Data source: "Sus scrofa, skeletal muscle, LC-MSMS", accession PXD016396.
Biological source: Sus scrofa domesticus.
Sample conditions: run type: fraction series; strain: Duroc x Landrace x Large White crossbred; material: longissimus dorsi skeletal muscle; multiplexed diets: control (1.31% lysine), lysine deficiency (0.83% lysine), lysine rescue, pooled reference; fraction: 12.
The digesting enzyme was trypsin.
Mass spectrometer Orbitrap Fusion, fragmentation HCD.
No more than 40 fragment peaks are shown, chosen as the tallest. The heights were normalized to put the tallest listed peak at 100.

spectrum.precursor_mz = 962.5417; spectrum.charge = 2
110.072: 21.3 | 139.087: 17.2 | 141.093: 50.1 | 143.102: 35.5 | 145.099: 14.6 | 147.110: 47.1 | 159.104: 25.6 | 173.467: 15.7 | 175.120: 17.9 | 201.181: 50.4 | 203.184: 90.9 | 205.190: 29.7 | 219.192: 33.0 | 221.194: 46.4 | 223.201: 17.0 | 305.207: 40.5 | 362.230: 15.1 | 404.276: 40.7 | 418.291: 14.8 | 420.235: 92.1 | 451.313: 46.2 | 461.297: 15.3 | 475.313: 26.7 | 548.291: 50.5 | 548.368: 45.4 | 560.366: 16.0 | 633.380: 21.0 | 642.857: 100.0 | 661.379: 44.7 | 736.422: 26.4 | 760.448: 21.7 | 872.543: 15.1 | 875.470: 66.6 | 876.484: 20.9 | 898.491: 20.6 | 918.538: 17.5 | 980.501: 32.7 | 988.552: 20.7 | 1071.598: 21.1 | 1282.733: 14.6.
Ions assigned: 451.313 -> y1, 736.422 -> y4, 420.235 -> b1, 548.291 -> b2, 661.379 -> b3, 760.448 -> b4, 875.470 -> b5, 988.552 -> b6, 918.538 -> y6-H2O, 1071.598 -> b7-H2O, 633.380 -> a3, 305.207 -> cleaved tag
Hits:
1. [iTRAQ8plex]-DQIVDLTVGNNK[iTRAQ8plex]: very strong
Calculated monoisotopic mass: 1923.0887 Da
Share of listed intensity explained: 35%
Backbone bonds with an ion: 8 of 11
Source protein: Keratin, type I cytoskeletal 9 (KRT9, P35527)
Position in protein: 213-224
Taxon: Homo sapiens
Precursor neutral mass: 1923.069 Da